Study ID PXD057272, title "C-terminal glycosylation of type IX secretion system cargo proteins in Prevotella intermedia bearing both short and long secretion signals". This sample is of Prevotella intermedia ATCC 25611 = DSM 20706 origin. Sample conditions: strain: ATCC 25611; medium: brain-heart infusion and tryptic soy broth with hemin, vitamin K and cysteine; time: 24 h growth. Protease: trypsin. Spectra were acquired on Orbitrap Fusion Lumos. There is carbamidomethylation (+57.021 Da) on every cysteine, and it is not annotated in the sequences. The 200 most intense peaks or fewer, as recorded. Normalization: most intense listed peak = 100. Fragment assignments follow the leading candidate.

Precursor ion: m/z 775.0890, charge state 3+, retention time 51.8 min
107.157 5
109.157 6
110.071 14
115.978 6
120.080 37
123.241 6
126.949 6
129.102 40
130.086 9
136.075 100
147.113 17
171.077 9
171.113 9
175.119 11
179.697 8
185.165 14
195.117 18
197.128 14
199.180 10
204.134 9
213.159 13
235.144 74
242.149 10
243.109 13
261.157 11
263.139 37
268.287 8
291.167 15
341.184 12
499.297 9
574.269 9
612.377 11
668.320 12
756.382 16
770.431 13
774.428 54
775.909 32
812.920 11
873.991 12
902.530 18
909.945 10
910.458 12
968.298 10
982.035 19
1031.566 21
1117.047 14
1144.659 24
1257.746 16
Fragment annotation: 136.075 is Imm-Y | 235.144 is a2 | 129.102 is y1-H2O | 120.080 is Imm-F | 263.139 is b2 | 1144.659 is y10 | 902.530 is y8 | 147.113 is y1 | 1257.746 is y11 | 291.167 is y3 | 873.991 is y15++ | 242.149 is int LQ | 204.134 is y2 | 130.086 is y1-NH3
Match: VYVNTNDFLLELKELQLSGK (0.45) / VYVNTNDFLLEIKELQLSGK (0.45)
The sequence fits with Ile and with Leu.